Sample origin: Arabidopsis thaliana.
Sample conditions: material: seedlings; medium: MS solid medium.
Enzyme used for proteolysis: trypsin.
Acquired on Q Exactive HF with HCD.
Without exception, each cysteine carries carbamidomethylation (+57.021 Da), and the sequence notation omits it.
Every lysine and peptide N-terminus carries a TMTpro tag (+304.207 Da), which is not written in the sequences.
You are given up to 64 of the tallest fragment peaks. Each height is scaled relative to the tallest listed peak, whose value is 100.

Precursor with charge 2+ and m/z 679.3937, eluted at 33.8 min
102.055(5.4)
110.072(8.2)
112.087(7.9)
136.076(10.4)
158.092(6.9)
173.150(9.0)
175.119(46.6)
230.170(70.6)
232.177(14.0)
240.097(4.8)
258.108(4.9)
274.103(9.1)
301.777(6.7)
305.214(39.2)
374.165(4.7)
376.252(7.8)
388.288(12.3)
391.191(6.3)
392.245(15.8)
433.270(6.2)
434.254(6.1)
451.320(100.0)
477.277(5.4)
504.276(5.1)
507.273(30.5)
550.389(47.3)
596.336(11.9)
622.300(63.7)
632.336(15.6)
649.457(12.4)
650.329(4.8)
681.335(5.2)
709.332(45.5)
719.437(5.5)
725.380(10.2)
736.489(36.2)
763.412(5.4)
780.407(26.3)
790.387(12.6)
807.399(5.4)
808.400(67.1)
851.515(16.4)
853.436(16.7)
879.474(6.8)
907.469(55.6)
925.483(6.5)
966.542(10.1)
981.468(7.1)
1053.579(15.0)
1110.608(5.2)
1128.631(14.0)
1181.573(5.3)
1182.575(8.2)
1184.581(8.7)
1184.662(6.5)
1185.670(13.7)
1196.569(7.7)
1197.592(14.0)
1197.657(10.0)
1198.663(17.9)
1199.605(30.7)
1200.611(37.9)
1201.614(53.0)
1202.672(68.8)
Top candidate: SDDSVVK (very strong)
Modified residues: only the fixed ones | Chemical formula: C46[13C]14H102N10[15N]4O20 | Mass error: -1.3 ppm | Matched intensity: 47% | Cleavages seen: 6 of 6
Peaks accounted for:
- 305.21: whole tag
- 392.25: b1
- 451.32: y1
- 507.27: b2
- 550.39: y2
- 622.30: b3
- 649.46: y3
- 681.34: a4
- 709.33: b4
- 736.49: y4
- 780.41: a5
- 790.39: b5-H2O
- 808.40: b5
- 851.52: y5
- 879.47: a6
- 907.47: b6
- 966.54: y6